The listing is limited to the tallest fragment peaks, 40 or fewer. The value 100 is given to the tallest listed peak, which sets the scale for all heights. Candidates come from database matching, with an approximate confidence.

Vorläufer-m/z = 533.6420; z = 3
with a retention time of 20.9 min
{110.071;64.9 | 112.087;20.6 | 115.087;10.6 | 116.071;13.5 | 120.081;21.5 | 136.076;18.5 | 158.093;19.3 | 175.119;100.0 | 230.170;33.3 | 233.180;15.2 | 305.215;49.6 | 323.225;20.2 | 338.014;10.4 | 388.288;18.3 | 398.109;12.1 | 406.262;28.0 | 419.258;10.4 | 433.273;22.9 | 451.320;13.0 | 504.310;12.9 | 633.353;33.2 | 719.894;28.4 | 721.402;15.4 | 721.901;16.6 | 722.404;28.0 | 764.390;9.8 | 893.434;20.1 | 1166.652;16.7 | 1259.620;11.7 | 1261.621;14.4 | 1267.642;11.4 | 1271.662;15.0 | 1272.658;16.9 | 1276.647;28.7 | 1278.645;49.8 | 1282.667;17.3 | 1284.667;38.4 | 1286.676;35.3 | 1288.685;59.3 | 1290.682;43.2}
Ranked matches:
1. (tmtpro)-QAEMEVK(tmtpro)R (prob. 0.99)
Modifications: a TMTpro tag on the N-terminus and a TMTpro tag on K7
Chemical formula: C56[13C]14H121N15[15N]4O20S
Monoisotopic mass: 1597.9107 Da
Precursor error: -4.1 ppm
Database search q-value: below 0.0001
Source protein: UBX domain-containing protein 4 (UBXN4, Q92575)
Location: 302-309
Precursor neutral mass: 1597.904 Da
Labelled peaks: imm(R-17) at 112.087 | y1-17 at 158.093 | y1 at 175.119 | tag ion at 305.215 | b1 at 433.273 | b2 at 504.310 | b3 at 633.353 | b4 at 764.390 | b5 at 893.434 | y7 at 1166.652

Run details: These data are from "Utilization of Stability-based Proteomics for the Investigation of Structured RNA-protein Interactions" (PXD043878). Sample species: Homo sapiens. Recorded for this sample: strain: LNCaP; material: nuclear lysate. The peptides come from proteins digested with trypsin. Which instrument and fragmentation? Orbitrap Exploris 480 and HCD.